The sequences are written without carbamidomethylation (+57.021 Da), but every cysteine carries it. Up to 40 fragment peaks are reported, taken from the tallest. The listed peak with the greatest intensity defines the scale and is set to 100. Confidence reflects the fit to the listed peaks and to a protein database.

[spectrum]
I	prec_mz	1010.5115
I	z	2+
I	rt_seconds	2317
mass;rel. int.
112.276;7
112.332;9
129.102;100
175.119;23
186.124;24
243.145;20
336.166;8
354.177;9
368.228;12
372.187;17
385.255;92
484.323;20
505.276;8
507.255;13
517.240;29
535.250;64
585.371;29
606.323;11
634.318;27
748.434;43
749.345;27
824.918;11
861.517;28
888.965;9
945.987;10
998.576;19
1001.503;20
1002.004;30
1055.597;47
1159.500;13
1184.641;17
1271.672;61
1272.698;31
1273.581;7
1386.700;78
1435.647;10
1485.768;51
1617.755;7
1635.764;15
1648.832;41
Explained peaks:
175.12,y1 +R
385.26,y3 +PI
484.32,y4 +V
585.37,y5 +T
748.43,y6 +Y
861.52,y7 +L
998.58,y8 +H
1055.60,y9 +G
1184.64,y10 +E
1271.67,y11 +S
1386.70,y12 +D
1485.77,y13 +V
1648.83,y14 +Y
824.92,y14++
888.97,y15++ +K
945.99,y17++ +GG
372.19,b4
535.25,b5 +Y
634.32,b6 +V
749.35,b7 +D
1159.50,b11
1435.65,b13 +LY
1635.76,b15 +TV
368.23,y3-NH3
354.18,b4-H2O
517.24,b5-H2O
1617.76,b15-H2O
507.26,a5
606.32,a6
1001.50,precursor-H2O++
1002.00,precursor-NH3++
186.12,int(GK)
243.15,int(GGK)
Top hit: [Acetyl]-SGGKYVDSEGHLYTVPIR
Match confidence: very high
Theoretical neutral mass: 2019.0062 Da | Error: +1.1 ppm | Bond coverage: 15 of 17 | Source protein: Caveolin-1 (CAV1, Q03135) | Precursor neutral mass: 2019.008 Da | Residues the ladder does not order: P16-I17

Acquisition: Species: Homo sapiens. Sample details: material: right atrium biopsy; clinical group: mitral valve regurgitation; fraction: 2. Proteins were cut into peptides with trypsin. Acquired on Q Exactive with HCD.